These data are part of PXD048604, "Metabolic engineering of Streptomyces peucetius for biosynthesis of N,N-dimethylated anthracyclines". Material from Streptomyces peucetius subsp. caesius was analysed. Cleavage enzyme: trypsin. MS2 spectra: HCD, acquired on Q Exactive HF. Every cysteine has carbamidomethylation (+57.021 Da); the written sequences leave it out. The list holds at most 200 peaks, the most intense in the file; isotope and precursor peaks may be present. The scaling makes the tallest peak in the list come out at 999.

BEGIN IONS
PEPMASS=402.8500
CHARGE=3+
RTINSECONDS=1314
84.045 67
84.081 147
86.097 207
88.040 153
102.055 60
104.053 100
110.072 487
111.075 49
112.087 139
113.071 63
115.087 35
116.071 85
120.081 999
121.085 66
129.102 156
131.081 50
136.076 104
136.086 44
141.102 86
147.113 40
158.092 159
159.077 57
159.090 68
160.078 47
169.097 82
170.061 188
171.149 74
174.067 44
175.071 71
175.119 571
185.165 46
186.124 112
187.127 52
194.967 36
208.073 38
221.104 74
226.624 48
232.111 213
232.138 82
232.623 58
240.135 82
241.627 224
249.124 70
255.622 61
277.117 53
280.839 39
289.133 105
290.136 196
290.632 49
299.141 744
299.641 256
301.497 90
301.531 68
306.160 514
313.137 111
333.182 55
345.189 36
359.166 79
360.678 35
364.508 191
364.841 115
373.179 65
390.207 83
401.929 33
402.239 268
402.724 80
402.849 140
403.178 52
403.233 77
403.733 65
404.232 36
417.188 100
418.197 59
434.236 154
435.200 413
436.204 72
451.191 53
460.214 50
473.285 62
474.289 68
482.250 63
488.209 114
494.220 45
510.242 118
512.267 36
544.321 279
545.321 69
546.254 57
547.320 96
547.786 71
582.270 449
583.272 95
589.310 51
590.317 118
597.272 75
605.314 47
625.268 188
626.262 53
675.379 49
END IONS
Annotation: E-H2O immonium at 84.045; a1+ at 88.040; E immonium at 102.055; M immonium at 104.053; H immonium at 110.072; H immonium isotope at 111.075; R-NH3 immonium at 112.087; F immonium at 120.081; F immonium isotope at 121.085; y1-NH3+ at 158.092; a2+ at 175.071; y1+ at 175.119; int FE-CO at 249.124; int FE at 277.117; y2-NH3+ at 289.133; y2+ at 306.160; b5++ at 313.137; b3+ at 359.166; y8+++ at 364.508; y8+++ isotope at 364.841; int SRE at 373.179; precursor+++ at 402.849; y3-H2O+ at 417.188; y3+ at 435.200; y3+ isotope at 436.204; b7++ at 451.191; a4+ at 460.214; b4+ at 488.209; y7-NH3++ at 494.220; int SREH at 510.242; y8++ at 546.254; y4+ at 582.270; y4+ isotope at 583.272; a5+ at 597.272; b5+ at 625.268
Best hit: DSREHFEMR 99%
Modified residues: none
Molecular formula: C49H75N17O17S
Calculated mass: 1205.5248 Da
Share of listed intensity explained: 50%
Source protein: Small ribosomal subunit protein uS10 (rpsJ, A0ABY6IA58)